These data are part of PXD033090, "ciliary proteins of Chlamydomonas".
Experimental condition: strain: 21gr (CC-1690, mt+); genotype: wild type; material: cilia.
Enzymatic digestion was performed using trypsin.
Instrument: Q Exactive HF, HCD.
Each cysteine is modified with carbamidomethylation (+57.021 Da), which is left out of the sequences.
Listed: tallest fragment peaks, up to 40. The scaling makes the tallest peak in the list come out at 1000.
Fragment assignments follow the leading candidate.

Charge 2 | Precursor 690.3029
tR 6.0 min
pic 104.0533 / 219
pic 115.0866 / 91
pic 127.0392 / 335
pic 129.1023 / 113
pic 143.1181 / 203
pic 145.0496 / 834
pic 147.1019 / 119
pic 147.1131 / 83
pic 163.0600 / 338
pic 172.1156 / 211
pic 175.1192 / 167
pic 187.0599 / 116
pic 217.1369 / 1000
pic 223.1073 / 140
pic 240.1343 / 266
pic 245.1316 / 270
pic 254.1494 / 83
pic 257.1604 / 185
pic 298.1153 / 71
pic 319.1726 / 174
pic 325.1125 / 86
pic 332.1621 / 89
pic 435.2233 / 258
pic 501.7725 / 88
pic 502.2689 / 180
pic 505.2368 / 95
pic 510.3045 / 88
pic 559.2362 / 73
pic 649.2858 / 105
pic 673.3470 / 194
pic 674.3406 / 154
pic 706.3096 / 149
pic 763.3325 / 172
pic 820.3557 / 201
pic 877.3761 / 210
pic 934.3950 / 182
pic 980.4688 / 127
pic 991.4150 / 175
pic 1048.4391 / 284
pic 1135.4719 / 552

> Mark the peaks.
ion	m/z
Imm-M	104.0533
y1	175.1192
a2	217.1369
b2	245.1316
y3	319.1726
b3	332.1621
y5	505.2368
y15-H2O^2	559.2362
y7	649.2858
y8	706.3096
y9	763.3325
y10	820.3557
y11	877.3761
y12	934.3950
y13	991.4150
y14	1048.4391
y15	1135.4719

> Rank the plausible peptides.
{"MLSGGGGGGGGSGESGR": 0.99}

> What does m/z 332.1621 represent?
m/z 332.1621 is labelled b3, which refers to the first 3 residues (MLS), charge 1+.